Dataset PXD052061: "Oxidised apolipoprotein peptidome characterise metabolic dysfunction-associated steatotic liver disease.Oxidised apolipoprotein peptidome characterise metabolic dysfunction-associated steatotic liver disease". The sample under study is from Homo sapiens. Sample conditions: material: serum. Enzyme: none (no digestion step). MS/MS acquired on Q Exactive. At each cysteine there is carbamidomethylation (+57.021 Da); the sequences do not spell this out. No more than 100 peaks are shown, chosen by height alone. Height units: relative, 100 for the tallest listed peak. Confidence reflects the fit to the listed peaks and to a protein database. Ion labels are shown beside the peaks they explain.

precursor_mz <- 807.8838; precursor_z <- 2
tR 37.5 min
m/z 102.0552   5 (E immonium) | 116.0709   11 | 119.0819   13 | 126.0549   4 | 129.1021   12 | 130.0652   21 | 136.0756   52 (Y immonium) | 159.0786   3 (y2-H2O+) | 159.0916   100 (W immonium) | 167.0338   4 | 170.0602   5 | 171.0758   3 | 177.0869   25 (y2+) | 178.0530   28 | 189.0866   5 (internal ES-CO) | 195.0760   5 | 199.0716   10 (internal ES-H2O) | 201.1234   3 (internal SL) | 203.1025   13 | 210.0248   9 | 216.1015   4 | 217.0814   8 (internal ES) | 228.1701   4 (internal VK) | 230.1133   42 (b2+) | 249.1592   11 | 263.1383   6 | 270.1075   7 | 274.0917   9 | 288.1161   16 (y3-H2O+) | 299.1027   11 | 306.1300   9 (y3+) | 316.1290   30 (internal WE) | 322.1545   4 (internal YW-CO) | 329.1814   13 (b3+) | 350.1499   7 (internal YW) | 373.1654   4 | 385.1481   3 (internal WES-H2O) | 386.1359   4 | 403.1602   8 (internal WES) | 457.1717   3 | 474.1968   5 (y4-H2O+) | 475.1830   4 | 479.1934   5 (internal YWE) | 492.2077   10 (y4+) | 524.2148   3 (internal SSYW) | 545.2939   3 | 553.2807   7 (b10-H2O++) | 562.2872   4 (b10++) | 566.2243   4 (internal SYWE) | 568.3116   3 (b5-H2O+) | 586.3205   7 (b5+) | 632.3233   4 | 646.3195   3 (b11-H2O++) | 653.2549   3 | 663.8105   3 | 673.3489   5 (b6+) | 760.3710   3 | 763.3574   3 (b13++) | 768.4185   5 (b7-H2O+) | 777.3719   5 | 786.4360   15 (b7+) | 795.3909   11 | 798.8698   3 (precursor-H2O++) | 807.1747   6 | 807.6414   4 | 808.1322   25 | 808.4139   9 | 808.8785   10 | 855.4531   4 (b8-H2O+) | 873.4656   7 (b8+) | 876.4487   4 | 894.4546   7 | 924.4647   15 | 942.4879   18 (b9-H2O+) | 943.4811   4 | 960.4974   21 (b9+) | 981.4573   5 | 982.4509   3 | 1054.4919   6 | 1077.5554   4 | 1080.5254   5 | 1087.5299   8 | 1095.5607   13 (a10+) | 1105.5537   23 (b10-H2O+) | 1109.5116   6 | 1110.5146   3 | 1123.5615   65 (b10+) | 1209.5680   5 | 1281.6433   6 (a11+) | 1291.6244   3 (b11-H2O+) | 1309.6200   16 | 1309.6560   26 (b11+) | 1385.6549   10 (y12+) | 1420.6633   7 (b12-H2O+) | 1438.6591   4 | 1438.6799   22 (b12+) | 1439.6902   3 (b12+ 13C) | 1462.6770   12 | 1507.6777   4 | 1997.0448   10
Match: TQVKESLSSYWESA
Confidence: 0.99
Next best: none found
Calculated mass: 1613.7573 Da
Matched intensity: 62%
Backbone bonds with an ion: 11 of 13
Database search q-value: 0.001
Protein: Apolipoprotein C-II (APOC2, P02655)
Position in protein: 38-51
Taxon: Homo sapiens
Neutral mass: 1613.753 Da
Order taken from the database: T1-Q2, K4-E5